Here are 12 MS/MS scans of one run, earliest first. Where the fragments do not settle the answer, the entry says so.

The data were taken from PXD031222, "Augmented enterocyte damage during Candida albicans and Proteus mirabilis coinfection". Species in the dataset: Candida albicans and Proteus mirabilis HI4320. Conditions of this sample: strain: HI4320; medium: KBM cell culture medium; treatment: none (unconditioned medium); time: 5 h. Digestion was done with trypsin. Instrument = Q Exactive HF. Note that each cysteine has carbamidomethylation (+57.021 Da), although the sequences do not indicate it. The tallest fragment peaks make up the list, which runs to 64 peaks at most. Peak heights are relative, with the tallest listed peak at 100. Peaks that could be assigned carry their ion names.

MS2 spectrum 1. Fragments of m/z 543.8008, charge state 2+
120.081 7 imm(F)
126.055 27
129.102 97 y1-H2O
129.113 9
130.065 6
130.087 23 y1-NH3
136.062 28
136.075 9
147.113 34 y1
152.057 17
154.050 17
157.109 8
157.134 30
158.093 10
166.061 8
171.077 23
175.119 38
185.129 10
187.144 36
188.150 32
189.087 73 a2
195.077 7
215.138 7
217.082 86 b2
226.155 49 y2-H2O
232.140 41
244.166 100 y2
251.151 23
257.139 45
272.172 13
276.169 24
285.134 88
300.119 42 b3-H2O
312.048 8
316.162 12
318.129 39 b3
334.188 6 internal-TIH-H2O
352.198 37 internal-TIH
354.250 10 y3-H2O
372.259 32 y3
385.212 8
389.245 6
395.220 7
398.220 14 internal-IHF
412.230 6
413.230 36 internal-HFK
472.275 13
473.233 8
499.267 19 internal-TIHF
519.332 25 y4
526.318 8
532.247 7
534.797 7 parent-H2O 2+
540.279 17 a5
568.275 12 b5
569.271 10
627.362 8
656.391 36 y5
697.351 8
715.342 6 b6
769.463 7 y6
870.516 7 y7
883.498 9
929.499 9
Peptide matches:
1) SETIHFKPK - very strong
Formula: C50H79N13O14; Monoisotopic mass: 1085.5869 Da; Cleavages seen: 7 of 8; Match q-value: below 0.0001; Protein: Uridine kinase (udk, B4ESY8); Order not fixed by the main ion series: S1-E2

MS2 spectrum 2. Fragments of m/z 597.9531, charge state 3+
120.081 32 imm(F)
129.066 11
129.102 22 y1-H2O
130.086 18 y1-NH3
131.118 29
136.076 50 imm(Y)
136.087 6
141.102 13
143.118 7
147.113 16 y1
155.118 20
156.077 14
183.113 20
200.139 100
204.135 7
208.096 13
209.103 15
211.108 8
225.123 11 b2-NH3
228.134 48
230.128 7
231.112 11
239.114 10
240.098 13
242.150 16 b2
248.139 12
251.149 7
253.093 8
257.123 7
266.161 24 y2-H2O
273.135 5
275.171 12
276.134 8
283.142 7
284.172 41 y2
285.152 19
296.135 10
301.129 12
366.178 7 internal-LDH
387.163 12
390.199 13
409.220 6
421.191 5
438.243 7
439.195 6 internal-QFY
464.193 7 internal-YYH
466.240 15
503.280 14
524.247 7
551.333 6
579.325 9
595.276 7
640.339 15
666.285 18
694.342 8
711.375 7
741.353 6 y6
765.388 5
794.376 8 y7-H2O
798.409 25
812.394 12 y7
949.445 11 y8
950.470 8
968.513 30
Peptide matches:
1) IQQFYYHADNLDHK - strong
Formula: C82H114N22O24; Monoisotopic mass: 1790.8376 Da; Cleavages seen: 6 of 13; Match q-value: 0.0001; Protein: ATP-dependent RNA helicase SrmB (srmB, B4F056); Order not fixed by the main ion series: I1-Q2, Q3-Y6, D9-D12
Likely co-fragmented peptide: NIGISAHIDAGK/2 at m/z 598.32, with y2 at 204.135; b2 at 228.134; y3 at 275.171; y4 at 390.199; y5 at 503.280; y6 at 640.339; y7 at 711.375; y8 at 798.409; y10 at 968.513

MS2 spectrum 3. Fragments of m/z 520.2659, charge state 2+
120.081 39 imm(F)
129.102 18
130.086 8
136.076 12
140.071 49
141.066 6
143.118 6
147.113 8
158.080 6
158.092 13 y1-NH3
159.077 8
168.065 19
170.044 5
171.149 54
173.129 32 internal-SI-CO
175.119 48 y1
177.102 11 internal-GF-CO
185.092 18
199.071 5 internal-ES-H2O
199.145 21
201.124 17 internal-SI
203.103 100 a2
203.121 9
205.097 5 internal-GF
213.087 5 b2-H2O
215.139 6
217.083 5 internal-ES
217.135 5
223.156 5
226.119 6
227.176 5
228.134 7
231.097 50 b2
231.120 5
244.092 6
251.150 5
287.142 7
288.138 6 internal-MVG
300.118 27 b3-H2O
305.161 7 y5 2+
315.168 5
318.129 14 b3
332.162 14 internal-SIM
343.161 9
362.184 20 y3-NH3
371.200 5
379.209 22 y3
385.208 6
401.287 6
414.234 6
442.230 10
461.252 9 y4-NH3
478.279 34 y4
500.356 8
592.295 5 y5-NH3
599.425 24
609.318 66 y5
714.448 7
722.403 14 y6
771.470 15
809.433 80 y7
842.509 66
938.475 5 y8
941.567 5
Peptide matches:
1) TESIMVGFR - very strong
Formula: C45H74N12O14S; Monoisotopic mass: 1038.5168 Da; Cleavages seen: 7 of 8; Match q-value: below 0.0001; Protein: Plasmid stability/partitioning protein (PMIP35, B1VJ76); Order not fixed by the main ion series: G7-F8
Likely co-fragmented peptide: VVAGDVVIIR/2 at m/z 520.83, with b2 at 199.145; y3 at 401.287; b5 at 442.230; y4 at 500.356; y5 at 599.425; y6 at 714.448; y7 at 771.470; y8 at 842.509

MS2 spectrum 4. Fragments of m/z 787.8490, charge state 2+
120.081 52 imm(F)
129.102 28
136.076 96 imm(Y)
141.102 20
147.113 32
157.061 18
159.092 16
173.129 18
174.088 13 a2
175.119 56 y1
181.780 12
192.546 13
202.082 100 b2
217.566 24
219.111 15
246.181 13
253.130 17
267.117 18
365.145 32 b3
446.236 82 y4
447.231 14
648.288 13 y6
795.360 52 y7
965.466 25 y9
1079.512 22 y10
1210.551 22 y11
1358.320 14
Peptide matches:
1) SNYMNGIFSDGVDR - very strong
Formula: C66H99N19O24S; Monoisotopic mass: 1573.6831 Da; Cleavages seen: 8 of 13; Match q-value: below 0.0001; Protein: Curli production assembly/transport component CsgG (PMI2888, B4EZJ0); Order not fixed by the main ion series: S1-N2, G6-I7, S9-D10, G11-D13

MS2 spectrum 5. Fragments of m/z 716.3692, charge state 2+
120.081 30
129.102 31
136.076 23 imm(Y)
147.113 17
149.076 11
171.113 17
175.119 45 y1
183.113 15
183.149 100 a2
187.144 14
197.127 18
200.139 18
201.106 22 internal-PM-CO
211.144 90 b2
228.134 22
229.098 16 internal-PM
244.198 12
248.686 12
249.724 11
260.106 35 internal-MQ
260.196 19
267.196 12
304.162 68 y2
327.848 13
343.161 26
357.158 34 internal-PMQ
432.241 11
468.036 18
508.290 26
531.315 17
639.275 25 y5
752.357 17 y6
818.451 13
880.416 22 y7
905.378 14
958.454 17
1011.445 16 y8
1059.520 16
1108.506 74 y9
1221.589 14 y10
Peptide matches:
1) IPLPMQLYGDER - very strong
Formula: C64H102N16O19S; Monoisotopic mass: 1430.7228 Da; Cleavages seen: 8 of 11; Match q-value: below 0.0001; Protein: Bifunctional protein PutA (putA, B4EYK1); Order not fixed by the main ion series: I1-P2, Y8-D10

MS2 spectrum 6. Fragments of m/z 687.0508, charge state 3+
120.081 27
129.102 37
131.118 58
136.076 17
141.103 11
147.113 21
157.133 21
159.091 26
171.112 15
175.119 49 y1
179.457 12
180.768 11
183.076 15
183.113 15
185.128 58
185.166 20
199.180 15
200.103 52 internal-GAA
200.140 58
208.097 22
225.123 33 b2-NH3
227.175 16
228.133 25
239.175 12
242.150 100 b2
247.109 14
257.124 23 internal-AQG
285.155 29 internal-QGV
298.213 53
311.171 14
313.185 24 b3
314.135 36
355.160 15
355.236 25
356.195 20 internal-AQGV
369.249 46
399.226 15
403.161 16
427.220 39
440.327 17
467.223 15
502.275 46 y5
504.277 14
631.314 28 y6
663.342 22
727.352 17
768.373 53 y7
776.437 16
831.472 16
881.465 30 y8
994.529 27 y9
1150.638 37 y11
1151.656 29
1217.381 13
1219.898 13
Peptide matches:
1) LQAQGVQAIGVLIHEGAAQR - strong
Formula: C89H151N29O27; Monoisotopic mass: 2058.1334 Da; Cleavages seen: 9 of 19; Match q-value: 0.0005; Protein: Secreted 5'-nucleotidase (PMI0047, B4F2Y3); Order not fixed by the main ion series: L1-Q2, Q4-I9, G10-V11, G16-Q19

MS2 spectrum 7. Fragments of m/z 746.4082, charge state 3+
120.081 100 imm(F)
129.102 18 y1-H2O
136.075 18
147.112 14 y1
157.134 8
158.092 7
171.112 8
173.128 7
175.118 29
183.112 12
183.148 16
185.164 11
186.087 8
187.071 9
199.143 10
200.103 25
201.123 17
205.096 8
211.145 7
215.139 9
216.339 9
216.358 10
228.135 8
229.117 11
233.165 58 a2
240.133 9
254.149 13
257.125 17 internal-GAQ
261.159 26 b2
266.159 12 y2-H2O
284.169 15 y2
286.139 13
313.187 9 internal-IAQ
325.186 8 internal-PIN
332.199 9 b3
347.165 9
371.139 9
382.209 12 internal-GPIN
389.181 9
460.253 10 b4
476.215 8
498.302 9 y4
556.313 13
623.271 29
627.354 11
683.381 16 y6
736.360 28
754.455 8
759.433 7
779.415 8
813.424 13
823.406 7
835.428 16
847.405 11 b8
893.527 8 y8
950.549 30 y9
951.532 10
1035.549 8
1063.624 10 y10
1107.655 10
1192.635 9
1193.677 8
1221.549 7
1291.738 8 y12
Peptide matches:
1) FIAQMGAQVVELGPINATIHK - very strong
Formula: C101H165N27O28S; Monoisotopic mass: 2236.2038 Da; Cleavages seen: 12 of 20; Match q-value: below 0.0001; Protein: Succinyl-diaminopimelate desuccinylase (dapE, B4EY70); Order not fixed by the main ion series: F1-I2, M5-Q8, V10-E11, P14-I15, N16-A17, T18-I19
Likely co-fragmented peptide: GEVAGIGSEEEDDIVIFEGDR/3 at m/z 746.01, with y1 at 175.118; b2 at 187.071; b3 at 286.139; y3 at 347.165; y6 at 736.360; y7 at 835.428

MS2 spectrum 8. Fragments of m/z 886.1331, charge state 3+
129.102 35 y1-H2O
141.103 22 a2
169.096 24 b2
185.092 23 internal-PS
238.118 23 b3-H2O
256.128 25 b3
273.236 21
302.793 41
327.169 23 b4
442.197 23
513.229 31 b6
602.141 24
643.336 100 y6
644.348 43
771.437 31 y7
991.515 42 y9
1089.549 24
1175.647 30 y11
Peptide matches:
1) APSAADIEAEASAALIALGYKPQEAAK - strong
Formula: C117H190N30O40; Monoisotopic mass: 2655.3756 Da; Cleavages seen: 8 of 26; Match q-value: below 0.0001; Protein: Holliday junction branch migration complex subunit RuvA (ruvA, B4ETP7); Order not fixed by the main ion series: A1-P2, A5-D6, I7-I16, A17-L18, G19-Y20, P22-K27

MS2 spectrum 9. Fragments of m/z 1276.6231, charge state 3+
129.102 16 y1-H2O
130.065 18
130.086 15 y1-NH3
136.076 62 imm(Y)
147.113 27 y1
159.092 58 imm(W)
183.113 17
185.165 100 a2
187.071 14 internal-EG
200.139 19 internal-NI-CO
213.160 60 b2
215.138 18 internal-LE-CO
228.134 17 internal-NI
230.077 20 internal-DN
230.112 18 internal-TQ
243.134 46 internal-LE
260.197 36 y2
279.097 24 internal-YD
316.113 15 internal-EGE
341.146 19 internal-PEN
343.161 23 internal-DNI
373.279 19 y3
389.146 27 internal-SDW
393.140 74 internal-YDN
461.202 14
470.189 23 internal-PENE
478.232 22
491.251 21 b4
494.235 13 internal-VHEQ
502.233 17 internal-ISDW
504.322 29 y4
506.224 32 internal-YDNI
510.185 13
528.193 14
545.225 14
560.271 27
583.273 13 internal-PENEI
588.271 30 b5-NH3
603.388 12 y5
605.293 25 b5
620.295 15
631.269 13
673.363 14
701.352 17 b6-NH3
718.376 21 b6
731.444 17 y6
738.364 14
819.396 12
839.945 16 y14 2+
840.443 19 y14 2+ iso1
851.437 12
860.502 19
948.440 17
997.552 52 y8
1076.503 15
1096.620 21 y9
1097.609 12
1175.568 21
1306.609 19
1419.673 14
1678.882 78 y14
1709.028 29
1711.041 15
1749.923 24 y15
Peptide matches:
1) LVYDNISDWLEGEETQWAPENEIVHEQVMLLK - strong
Formula: C172H259N41O56S; Monoisotopic mass: 3826.8400 Da; Cleavages seen: 14 of 31; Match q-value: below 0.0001; Protein: Exoribonuclease 2 (rnb, B4EW02); Order not fixed by the main ion series: L1-V2, Y3-D4, S7-W17, P19-I23, H25-E26

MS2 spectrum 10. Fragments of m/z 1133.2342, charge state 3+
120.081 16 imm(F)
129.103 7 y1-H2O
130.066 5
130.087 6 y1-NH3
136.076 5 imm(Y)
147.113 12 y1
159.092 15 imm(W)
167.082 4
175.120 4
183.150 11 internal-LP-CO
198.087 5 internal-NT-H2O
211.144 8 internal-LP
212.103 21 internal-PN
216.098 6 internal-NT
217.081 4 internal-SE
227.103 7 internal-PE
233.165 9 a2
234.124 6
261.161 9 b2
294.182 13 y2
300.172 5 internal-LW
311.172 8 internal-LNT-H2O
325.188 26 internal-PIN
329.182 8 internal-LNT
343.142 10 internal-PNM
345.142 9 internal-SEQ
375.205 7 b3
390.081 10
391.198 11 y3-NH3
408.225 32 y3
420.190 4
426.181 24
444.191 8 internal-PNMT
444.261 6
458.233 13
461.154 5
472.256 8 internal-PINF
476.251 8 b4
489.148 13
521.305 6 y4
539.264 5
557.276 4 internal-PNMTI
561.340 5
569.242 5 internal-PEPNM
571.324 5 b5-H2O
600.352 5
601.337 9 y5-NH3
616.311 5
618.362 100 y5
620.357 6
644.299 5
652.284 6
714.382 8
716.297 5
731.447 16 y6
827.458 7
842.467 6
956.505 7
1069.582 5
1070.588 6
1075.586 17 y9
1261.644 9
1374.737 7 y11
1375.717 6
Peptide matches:
1) FLNTLYTM[+15.9949]GPSPEPNMTILWSEQLPINFK - weak
2) FLNTLYTMGPSPEPNM[+15.9949]TILWSEQLPINFK - weak
These differ only in where the modification sits.
Protein: Formate acetyltransferase (pflB, B4EV98)

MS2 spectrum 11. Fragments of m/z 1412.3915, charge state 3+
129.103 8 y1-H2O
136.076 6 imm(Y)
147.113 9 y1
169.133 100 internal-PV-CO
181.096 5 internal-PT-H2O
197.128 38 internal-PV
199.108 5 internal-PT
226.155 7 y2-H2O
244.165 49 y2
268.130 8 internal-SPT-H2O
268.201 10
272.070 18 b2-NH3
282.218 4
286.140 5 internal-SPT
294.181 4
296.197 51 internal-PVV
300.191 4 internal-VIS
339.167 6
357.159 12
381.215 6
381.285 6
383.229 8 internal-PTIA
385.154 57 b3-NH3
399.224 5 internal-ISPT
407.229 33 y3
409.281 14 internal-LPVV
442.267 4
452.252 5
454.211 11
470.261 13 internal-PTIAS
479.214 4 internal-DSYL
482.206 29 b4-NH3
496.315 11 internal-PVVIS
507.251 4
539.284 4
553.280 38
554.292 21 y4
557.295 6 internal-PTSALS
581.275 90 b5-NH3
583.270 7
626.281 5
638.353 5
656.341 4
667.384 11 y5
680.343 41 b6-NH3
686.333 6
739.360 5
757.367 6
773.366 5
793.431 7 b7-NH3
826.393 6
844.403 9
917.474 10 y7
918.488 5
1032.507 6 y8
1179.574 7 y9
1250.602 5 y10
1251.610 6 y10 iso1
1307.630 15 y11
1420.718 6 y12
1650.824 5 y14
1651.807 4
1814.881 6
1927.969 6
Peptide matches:
1) CQLPVVISPTIASTDAPTSALSVIYTELGAFDSYLFYPK - strong
Formula: C196H300N42O60S; Monoisotopic mass: 4234.1436 Da; Cleavages seen: 12 of 38; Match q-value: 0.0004; Protein: Glycerol dehydrogenase (gldA, B4EWZ4); Order not fixed by the main ion series: C1-Y25, T26-E27, S33-Y34

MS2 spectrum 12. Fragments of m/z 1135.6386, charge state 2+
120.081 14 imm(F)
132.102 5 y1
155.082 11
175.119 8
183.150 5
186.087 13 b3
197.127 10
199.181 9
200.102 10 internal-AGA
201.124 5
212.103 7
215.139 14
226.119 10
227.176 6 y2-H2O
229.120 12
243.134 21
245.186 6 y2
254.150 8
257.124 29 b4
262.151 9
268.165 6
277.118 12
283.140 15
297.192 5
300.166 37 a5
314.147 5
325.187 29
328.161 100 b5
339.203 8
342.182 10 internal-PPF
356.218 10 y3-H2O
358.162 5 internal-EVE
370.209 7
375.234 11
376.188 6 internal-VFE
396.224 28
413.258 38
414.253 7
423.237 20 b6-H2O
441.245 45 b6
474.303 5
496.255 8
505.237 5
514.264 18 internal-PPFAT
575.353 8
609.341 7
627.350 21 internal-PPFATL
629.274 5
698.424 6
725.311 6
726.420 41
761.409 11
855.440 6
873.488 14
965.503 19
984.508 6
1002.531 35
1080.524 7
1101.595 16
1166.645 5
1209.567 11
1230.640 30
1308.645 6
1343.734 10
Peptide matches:
1) GAGAAIPPFATLVFEVELLEIL - strong
Formula: C109H172N22O30; Monoisotopic mass: 2269.2610 Da; Cleavages seen: 6 of 21; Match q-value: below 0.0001; Protein: Peptidyl-prolyl cis-trans isomerase (fklB, B4F285); Order not fixed by the main ion series: G1-G3, P7-E20